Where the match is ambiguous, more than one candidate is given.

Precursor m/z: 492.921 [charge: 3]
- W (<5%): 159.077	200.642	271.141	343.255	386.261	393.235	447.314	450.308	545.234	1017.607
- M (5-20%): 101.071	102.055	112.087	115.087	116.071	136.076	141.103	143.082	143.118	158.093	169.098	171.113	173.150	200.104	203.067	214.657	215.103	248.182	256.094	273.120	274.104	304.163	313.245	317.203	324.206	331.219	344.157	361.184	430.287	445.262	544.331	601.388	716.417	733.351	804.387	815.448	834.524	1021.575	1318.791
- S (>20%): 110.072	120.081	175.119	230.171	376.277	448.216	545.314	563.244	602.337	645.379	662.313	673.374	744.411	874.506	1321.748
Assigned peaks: 175.119 [y1 +R], 361.184 [y3 +AD], 448.216 [y4 +S], 563.244 [y5 +D], 662.313 [y6 +V], 733.351 [y7 +A], 804.387 [y8 +A], 317.203 [b1 +(tmt)-S], 430.287 [b2 +L], 545.314 [b3 +D], 602.337 [b4 +G], 673.374 [b5 +A], 744.411 [b6 +A], 815.448 [b7 +A], 158.093 [y1-NH3], 273.120 [y2-NH3], 344.157 [y3-NH3], 545.234 [y5-H2O], 645.379 [a5], 716.417 [a6], 115.087 [int. AA-CO], 143.082 [int. AA], 143.118 [int. AV-CO], 159.077 [int. SA], 171.113 [int. AV], 200.104 [int. GAA], 203.067 [int. DS], 215.103 [int. VD], 256.094 [int. DSA-H2O], 271.141 [int. GAAA], 274.104 [int. DSA], 112.087 [Imm-R-NH3], 230.171 [whole tag]
First choice: (tmt)-SLDGAAAVDSADR
Assignment confidence: almost certain, 99%
Also possible: none
Modifications: a TMT 6/10/11-plex tag on the N-terminus | Chemical formula: C57[13C]4H102N17[15N]O24 | Calculated mass: 1475.7419 Da | Intensity explained: 72% | Protein: Protein 4.1 (EPB41, P11171) | Location: 542-554 | Taxon: Homo sapiens | Order not shown by the fragments: A11-D12

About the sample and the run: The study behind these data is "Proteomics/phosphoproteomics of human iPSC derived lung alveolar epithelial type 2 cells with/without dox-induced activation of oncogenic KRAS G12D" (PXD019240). The analysed material came from Homo sapiens. Conditions of this sample: strain: iPSC line with NKX2-1 GFP and SFTPC tdTomato reporters; material: iPSC-derived alveolar epithelial type 2 cells; genotype: doxycycline-inducible KRAS G12D in AAVS1; extract: whole proteome; tmt mix: doxycycline vs vehicle. Protease used: trypsin. What were the spectra measured on? Q Exactive HF-X. Charge deconvolution was applied to those fragments whose charge was readable.